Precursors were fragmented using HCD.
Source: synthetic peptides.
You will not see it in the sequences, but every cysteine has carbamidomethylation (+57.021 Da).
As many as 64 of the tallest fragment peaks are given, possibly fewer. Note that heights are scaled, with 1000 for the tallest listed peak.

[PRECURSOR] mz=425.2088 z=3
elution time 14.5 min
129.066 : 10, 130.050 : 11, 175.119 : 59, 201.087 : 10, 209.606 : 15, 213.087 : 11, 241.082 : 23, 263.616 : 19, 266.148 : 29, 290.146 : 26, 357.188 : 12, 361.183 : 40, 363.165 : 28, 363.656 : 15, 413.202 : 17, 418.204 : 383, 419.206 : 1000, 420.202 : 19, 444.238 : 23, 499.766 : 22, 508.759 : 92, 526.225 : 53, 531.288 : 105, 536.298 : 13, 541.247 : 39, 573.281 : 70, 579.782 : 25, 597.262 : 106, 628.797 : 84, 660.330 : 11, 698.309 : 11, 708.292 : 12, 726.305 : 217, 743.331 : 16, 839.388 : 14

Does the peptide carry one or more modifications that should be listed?
Modifications to report: none.

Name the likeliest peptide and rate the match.
QEERAEIGADR (confidence 99%)

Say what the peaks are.
175.119 y1; 290.146 y2; 361.183 y3; 418.204 y4; 209.606 y4(2+); 531.288 y5; 266.148 y5(2+); 660.330 y6; 444.238 y8(2+); 508.759 y9(2+); 573.281 y10(2+); 743.331 b6; 241.082 b2-17; 526.225 b4-17; 263.616 b4-17(2+); 597.262 b5-17; 726.305 b6-17; 363.165 b6-18(2+); 363.656 b6-17(2+); 839.388 b7-17; 420.202 b7-17(2+); 541.247 b10-18(2+); 419.206 prec-18(3+); 129.066 int(GA); 201.087 int(AE); 357.188 int(ERA)

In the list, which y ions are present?
y1, y2, y3, y4, y5, y6, y8, y9 and y10.

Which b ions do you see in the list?
b6.

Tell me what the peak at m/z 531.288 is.
The identity of the m/z 531.288 peak is y5: the last 5 residues (IGADR), charge 1+.